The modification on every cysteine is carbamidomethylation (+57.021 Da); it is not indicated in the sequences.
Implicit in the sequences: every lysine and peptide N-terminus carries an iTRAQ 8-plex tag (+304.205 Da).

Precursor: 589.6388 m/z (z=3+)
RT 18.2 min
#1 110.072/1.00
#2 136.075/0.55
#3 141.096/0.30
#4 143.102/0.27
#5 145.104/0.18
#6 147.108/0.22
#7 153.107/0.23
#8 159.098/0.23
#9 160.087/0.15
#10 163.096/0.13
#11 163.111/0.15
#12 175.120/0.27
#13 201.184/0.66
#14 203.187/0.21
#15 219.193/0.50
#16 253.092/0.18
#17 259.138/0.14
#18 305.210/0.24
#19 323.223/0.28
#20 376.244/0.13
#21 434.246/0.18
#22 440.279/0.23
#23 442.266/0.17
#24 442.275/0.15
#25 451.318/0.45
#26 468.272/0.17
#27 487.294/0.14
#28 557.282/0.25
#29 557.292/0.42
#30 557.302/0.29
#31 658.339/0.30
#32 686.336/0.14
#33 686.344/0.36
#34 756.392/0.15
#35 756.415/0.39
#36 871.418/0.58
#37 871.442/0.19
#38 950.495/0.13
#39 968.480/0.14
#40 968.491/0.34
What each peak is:
  110.072 immonium H
  136.075 immonium Y
  175.120 y1+
  259.138 y2-NH3+
  442.275 b1+
  557.302 b2+
  658.339 a3+
  686.344 b3+
  756.415 y6+
  871.442 y7+
  950.495 y8-H2O+
  968.480 y8+
Likeliest peptide: HDELPN[+0.9840]GFYITR
Conf.: high, 99%
Mods: deamidation on N6
Calculated mass: 1765.8942 Da
Residues whose order the peaks leave open: G7-T11

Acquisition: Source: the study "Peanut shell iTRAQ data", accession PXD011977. Organism(s): Arachis hypogaea. Experimental condition: run type: fraction series; material: shell; extract: high-pH reversed-phase peptide fraction; itraq channels: mixed treatment conditions. Cleavage enzyme: trypsin. Instrument | TripleTOF 5600.